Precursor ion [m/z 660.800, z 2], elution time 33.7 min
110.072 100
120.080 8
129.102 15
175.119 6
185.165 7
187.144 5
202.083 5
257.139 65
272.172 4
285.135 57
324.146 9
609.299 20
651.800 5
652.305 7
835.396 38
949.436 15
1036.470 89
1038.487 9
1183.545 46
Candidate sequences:
#1 HFSNPESSYPR (confidence 0.99)
PTMs: none | Taxon: Solanum lycopersicum | Residues the ladder does not order: P5-E6, S7-Y9
Assignments:
* 175.12 = y1 +R
* 272.17 = y2 +P
* 609.30 = y5 +SSY
* 835.40 = y7 +PE
* 949.44 = y8 +N
* 1036.47 = y9 +S
* 1183.55 = y10 +F
* 285.14 = b2 +HF
* 257.14 = a2
* 651.80 = p-H2O^2
* 202.08 = internal SN
* 110.07 = imm. H
* 120.08 = imm. F
* 652.31 = p-H2O^2 iso1

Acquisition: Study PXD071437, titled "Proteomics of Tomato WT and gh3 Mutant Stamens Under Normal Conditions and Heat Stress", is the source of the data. The sample analysed here came from Solanum lycopersicum. Recorded for this sample: strain: Micro-Tom; material: stamens from 10 mm floral buds. For digestion, trypsin was used. What were the spectra measured on? Q Exactive.